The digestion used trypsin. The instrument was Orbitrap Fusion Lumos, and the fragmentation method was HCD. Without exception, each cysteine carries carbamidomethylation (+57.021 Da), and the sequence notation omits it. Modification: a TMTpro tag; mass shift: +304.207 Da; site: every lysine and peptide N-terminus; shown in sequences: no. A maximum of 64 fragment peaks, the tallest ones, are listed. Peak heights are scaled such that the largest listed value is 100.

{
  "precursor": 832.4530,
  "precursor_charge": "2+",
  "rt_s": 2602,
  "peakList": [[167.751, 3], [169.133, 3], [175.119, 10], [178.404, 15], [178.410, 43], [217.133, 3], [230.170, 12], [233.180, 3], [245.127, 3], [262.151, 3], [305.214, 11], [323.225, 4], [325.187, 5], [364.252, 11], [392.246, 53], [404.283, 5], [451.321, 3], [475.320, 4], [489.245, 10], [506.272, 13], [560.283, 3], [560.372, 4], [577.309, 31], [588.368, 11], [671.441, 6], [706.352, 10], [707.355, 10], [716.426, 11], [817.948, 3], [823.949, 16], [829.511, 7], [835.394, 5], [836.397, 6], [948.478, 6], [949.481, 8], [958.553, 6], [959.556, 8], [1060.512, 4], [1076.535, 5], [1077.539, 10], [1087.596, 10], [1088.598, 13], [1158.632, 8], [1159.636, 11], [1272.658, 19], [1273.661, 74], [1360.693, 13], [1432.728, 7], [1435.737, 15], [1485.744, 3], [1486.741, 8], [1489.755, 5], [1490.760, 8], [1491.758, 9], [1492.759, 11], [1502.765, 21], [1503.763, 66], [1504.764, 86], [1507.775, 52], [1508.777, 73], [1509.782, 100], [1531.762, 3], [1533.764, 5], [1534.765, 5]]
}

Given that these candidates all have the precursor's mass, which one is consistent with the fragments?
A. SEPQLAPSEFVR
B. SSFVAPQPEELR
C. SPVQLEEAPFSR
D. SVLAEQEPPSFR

C, i.e. SPVQLEEAPFSR. b and y ions matched in the spectrum: 3 for A, 3 for B, 16 for C and 6 for D.

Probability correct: 0.99
Fragment ions:
mz,ion
175.119,y1
245.127,y2-NH3
262.151,y2
305.214,cleaved tag
325.187,int. PVQ
364.252,a1
392.246,b1
489.245,y4-NH3
506.272,y4
560.283,y5-NH3
560.372,a3
577.309,y5
588.368,b3
706.352,y6
716.426,b4
829.511,b5
835.394,y7
948.478,y8
958.553,b6
1076.535,y9
1087.596,b7
1158.632,b8
1159.636,b8 iso1
1272.658,y11